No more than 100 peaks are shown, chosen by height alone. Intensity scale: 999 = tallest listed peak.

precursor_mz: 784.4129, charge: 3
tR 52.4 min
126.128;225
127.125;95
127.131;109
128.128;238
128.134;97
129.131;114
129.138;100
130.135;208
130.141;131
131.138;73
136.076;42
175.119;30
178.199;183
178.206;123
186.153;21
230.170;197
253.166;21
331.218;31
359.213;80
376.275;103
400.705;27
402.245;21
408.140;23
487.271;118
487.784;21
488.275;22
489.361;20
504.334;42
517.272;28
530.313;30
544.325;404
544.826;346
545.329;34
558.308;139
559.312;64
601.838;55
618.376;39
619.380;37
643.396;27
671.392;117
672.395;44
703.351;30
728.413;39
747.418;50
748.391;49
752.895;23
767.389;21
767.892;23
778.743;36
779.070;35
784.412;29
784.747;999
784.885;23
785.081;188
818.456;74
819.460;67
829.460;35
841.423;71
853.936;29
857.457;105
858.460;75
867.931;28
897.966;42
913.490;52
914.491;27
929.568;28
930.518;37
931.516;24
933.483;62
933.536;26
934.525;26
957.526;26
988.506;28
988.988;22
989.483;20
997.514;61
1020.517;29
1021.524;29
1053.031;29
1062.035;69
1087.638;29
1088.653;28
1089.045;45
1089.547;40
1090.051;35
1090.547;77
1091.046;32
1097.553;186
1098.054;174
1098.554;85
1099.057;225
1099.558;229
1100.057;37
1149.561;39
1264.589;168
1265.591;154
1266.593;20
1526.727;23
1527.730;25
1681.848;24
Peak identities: {"376.275": "y1 +K(+229.16)", "504.334": "y2 +Q", "618.376": "y3 +N", "747.418": "y4 +E", "818.456": "y5 +A", "487.784": "y6^2 +R", "1087.638": "y7 +L", "544.325": "y7^2", "601.838": "y8^2 +D", "359.213": "b1 +(+229.16)-E", "487.271": "b2 +Q", "558.308": "b3 +A", "671.392": "b4 +I", "728.413": "b5 +G", "857.457": "b6 +E", "1020.517": "b7 +Y", "1149.561": "b8 +E", "1264.589": "b9 +D", "767.389": "b11^2 +LR", "957.526": "y6-NH3", "988.506": "y15-NH3^2", "331.218": "a1", "530.313": "a3", "643.396": "a4", "829.460": "a6", "778.743": "prec-NH3^3", "784.412": "prec^3", "408.140": "int YED", "136.076": "immonium Y", "230.170": "cleaved tag", "126.128": "tag reporter", "127.125": "tag reporter", "127.131": "tag reporter", "128.128": "tag reporter", "128.134": "tag reporter", "129.131": "tag reporter", "129.138": "tag reporter", "130.135": "tag reporter", "130.141": "tag reporter", "131.138": "tag reporter", "488.275": "b2+i", "544.826": "y7^2+i", "545.329": "y7^2+2i", "559.312": "b3+i", "672.395": "b4+i", "767.892": "b11^2+i", "779.070": "prec-NH3^3+i", "819.460": "y5+i", "858.460": "b6+i", "1021.524": "b7+i", "1265.591": "b9+i", "1266.593": "b9+2i"}
Best candidate: (+229.16)-EQAIGEYEDLRAENQK(+229.16) (confident, 99%)
Modifications: a TMT 6/10/11-plex tag on the N-terminus and a TMT 6/10/11-plex tag on K16
Precursor mass error: -0.1 ppm
Explained intensity: 54%
Species: Mus musculus

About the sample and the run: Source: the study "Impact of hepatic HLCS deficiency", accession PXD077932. Organism of origin: Mus musculus. Sample details: run type: fraction series; material: liver; genotype: Hlcs floxed; time: 24 h fasted; tmt mix: eGFP-injected control and iCre-injected Hlcs liver knockout; fraction: 23. Proteins were digested with trypsin. Fragmentation: HCD; instrument: Orbitrap Fusion Lumos.